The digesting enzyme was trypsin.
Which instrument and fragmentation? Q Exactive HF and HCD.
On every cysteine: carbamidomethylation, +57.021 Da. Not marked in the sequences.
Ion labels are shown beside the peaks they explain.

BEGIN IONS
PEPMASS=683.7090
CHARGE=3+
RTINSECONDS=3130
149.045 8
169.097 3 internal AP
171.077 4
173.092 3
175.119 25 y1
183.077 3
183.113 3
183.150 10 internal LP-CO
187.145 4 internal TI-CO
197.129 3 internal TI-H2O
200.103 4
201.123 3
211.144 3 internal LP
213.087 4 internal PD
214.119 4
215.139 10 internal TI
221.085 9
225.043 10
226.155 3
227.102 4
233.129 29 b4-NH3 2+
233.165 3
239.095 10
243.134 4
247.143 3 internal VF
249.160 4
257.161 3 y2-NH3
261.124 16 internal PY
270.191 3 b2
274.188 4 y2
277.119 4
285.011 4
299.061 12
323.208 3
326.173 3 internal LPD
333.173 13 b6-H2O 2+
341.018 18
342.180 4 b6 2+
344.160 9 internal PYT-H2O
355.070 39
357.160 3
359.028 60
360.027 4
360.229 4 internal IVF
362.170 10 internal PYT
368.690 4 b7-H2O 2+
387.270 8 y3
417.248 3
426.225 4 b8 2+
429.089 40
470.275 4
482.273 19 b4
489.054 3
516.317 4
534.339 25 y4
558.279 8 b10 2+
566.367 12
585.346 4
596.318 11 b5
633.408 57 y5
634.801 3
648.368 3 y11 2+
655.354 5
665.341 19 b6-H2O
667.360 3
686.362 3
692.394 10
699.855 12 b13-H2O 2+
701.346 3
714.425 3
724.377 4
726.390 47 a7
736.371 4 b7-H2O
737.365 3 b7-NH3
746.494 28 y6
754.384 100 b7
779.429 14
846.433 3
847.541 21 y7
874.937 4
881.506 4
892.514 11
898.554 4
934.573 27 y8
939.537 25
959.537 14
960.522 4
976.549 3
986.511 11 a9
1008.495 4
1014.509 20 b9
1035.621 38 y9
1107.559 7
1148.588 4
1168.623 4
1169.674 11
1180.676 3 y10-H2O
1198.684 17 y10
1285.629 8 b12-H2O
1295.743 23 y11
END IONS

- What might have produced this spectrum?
  #1 RLPDNSAPYTSTIVFLVR (almost certain, 99%)

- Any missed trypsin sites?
  Yes, 1; the enzyme did not cut after R1.

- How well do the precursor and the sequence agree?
  That is an error of -0.1 ppm, since the calculated m/z is 683.7091.

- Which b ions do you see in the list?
  b2, b4, b5, b6, b7, b8, b9 and b10.